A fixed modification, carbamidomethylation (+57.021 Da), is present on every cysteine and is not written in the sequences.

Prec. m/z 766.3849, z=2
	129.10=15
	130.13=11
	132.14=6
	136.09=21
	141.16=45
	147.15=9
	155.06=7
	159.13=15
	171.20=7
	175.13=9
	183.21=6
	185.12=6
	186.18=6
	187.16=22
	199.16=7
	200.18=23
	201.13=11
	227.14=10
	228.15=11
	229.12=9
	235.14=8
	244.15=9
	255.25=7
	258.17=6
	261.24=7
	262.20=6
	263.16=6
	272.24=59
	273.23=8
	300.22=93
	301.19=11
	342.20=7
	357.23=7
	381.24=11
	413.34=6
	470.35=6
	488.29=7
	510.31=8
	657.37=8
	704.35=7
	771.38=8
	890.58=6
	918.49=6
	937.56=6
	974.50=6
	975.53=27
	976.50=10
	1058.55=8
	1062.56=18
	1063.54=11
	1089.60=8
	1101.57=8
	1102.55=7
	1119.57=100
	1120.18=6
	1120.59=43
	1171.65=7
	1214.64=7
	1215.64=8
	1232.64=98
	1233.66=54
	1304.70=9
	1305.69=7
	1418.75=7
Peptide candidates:
* IWLGSGFNFESFK (prob. 99%)
Molecular formula: C75H102N16O19
Explained intensity: 59%
Bond coverage: 11 of 12
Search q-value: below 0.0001
Source protein: Biofilm-associated protein (Nmar_1399, A9A3N3)
Residues: 67-79
Organism: Nitrosopumilus maritimus
Fragment matches: 129.10 is y1-H2O, 147.15 is y1, 159.13 is imm W, 272.24 is a2, 300.22 is b2, 381.24 is y3, 413.34 is b3, 470.35 is b4, 488.29 is y8^2+, 510.31 is y4, 657.37 is y5, 771.38 is y6, 918.49 is y7, 975.53 is y8, 976.50 is y8 isotope, 1062.56 is y9, 1063.54 is y9 isotope, 1101.57 is y10-H2O, 1119.57 is y10, 1214.64 is y11-H2O, 1215.64 is y11-NH3, 1232.64 is y11, 1233.66 is y11 isotope, 1418.75 is y12

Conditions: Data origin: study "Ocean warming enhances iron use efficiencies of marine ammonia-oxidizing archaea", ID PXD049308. organism=Nitrosopumilus maritimus SCM1. The study asks how growth temperature and iron availability interact to shape iron requirements and iron use efficiency in the marine ammonia-oxidizing archaeon Nitrosopumilus maritimus SCM1. Cultures were grown at 23, 27 and 32 °C under low-iron (250 nM) and high-iron (1.25 µM) conditions, and whole-cell proteomes were compared. Experimental condition: strain: SCM1; material: whole cells; medium: trace metal clean medium with 1 mM ammonia. Cleaved with trypsin. Source instrument: Orbitrap Fusion. Expect fragment mass errors of up to 0.5 m/z.